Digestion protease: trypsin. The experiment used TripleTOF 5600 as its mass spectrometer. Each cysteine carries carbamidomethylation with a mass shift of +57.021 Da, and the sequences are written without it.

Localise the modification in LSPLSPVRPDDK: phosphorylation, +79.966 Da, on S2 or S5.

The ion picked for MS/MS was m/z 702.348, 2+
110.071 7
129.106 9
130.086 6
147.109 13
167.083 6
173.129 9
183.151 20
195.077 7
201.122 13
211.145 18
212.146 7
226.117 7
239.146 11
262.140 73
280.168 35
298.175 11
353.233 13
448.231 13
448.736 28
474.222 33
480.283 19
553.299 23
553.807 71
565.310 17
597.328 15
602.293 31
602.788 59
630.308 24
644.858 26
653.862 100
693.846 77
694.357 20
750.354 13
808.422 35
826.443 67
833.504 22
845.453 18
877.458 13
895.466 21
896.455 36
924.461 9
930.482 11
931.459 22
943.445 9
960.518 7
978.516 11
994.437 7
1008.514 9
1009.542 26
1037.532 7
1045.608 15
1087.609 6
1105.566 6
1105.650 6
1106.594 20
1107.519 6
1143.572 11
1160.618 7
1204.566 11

The modification must be on S5, not on S2, to fit b2 at 201.122, b3 at 298.175 and y10^2 at 602.293. Site: S5. Peptide: LSPLS[Phospho]PVRPDDK.

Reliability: 99%
Ion assignments:
* 130.086 = y1-NH3
* 173.129 = a2
* 183.151 = int(PL-CO)
* 201.122 = b2
* 211.145 = int(PL)
* 262.140 = y2
* 280.168 = b3-H2O
* 298.175 = b3
* 448.231 = y8-H3PO4^2
* 474.222 = y4
* 480.283 = b5-H3PO4
* 553.299 = y10-H3PO4^2
* 565.310 = int(PVRPD)
* 602.293 = y10^2
* 630.308 = y5
* 693.846 = parent-NH3^2
* 808.422 = y7-H2O
* 826.443 = y7
* 895.466 = y8-H3PO4
* 930.482 = b8
* 1009.542 = b9-H2O